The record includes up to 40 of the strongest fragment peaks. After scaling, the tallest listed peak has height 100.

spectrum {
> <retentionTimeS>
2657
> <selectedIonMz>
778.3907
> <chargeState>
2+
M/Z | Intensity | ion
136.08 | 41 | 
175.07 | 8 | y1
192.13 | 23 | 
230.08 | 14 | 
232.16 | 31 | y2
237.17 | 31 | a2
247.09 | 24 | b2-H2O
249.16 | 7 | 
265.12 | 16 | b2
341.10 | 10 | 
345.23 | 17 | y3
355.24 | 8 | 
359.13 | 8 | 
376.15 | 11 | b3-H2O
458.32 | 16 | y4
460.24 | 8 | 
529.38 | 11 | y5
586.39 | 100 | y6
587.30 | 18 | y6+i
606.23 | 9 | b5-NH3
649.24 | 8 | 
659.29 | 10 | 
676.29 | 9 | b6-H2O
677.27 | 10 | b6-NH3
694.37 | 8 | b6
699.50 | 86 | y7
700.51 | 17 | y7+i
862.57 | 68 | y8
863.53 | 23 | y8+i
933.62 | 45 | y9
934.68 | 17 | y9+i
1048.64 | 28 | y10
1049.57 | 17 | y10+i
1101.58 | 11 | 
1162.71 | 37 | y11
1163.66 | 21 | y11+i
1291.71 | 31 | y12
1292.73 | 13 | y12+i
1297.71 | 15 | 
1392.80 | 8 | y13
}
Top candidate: YTENDAYIGALIGR [99%]
Modifications: none | Molecular formula: C69H106N18O23 | Theoretical neutral mass: 1554.7678 Da | Mass error: -0.6 ppm | Matched intensity: 82% | Bonds covered: 13 of 13 | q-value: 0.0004 | From protein: Aldose 1-epimerase (Ccel_1431, B8I1I7) | Precursor neutral mass: 1554.767 Da

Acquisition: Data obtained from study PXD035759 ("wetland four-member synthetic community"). Experimental condition: organism: Ruminiclostridium cellulolyticum + Desulfovibrio vulgaris + Methanospirillum hungatei + Methanosaeta concilii; strain: H10 + Hildenborough + JF-1 + GP6; material: cells (quad-culture cell pellet); medium: modified VM medium with 10 g/L cellulose. Digestion of the proteins employed trypsin. MS/MS on LTQ Orbitrap Elite, fragmentation by HCD. The fragment scans are low resolution (about ±0.5 m/z).